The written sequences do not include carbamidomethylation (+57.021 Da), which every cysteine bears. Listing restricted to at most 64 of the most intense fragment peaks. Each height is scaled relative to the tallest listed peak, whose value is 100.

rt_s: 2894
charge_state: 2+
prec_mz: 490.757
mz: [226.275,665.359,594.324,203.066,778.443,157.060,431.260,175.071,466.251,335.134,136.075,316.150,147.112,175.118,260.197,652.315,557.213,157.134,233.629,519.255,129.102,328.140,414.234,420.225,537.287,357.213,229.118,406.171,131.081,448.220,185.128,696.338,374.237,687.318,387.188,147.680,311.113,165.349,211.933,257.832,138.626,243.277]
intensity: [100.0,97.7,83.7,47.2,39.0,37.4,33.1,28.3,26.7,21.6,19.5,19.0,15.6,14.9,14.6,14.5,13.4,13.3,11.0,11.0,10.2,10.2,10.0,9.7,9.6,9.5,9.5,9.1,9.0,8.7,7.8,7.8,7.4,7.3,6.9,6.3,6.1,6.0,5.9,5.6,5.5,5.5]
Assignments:
mz,ion
129.10,y1-H2O
136.08,imm(Y)
147.11,y1
157.13,LA-CO internal
175.07,a2
185.13,LA internal
203.07,b2
229.12,DL internal
260.20,y2
316.15,b3
335.13,YGN internal
357.21,y3-NH3
374.24,y3
387.19,b4
406.17,AYGN internal
414.23,y4-NH3
431.26,y4
448.22,YGNL internal
594.32,y5
665.36,y6
778.44,y7
Candidates, best first:
  SDLAYGNLK (99%)
Matched intensity: 61%
Protein match: DNA-directed RNA polymerase (rpoA, A0A218N9C3)
Protein positions: 603-611
Stretches of unproven order: S1-D2

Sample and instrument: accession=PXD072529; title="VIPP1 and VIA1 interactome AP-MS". Species in the dataset: Synechocystis sp. PCC 6803 and Chlamydomonas reinhardtii. Enzymatic digestion was performed using trypsin. Fragmentation | HCD.